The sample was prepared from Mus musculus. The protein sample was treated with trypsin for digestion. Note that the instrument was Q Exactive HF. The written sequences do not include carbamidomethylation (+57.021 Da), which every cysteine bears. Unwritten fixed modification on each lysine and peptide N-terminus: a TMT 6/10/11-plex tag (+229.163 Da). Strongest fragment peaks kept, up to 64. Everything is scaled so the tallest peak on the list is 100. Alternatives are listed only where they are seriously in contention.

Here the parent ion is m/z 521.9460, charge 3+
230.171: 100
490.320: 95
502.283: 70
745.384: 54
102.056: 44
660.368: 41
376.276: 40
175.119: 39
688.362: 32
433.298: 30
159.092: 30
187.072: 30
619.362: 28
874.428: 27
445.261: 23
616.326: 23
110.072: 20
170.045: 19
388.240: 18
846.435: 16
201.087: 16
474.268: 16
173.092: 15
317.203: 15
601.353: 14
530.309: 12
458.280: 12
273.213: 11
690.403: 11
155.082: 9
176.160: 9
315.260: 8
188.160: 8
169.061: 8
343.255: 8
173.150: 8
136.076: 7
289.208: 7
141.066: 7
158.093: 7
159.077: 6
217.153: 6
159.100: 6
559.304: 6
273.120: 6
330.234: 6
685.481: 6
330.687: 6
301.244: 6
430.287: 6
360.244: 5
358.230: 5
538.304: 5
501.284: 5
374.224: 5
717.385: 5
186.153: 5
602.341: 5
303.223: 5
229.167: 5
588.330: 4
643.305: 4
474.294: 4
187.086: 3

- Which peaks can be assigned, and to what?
  102.06 (E immonium), 159.08 (int GE-CO), 159.09 (W immonium), 169.06 (int GE-H2O), 173.09 (int EA-CO), 187.07 (int GE), 201.09 (int EA), 217.15 (y2++), 230.17 (whole tag), 289.21 (a1), 317.20 (b1), 360.24 (a2), 376.28 (y1), 388.24 (b2), 433.30 (y2), 445.26 (b3), 490.32 (y3), 502.28 (b4), 601.35 (y4-H2O), 602.34 (y4-NH3), 619.36 (y4), 660.37 (a5), 688.36 (b5), 690.40 (y5), 717.39 (a6), 745.38 (b6), 846.44 (a7), 874.43 (b7)

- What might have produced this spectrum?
  SAGGWGEAEGGK (prob. 99%)

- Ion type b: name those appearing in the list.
  b1, b2, b3, b4, b5, b6 and b7.

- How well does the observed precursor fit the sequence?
  Calculated m/z 521.9438 implies an error of +4.3 ppm.

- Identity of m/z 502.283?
  The peak at m/z 502.283 is assigned to b4, which represents the first 4 residues (SAGG), charge 1+.

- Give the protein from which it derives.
  Ryanodine receptor 1 (Ryr1, E9PZQ0), residues 1339 to 1350.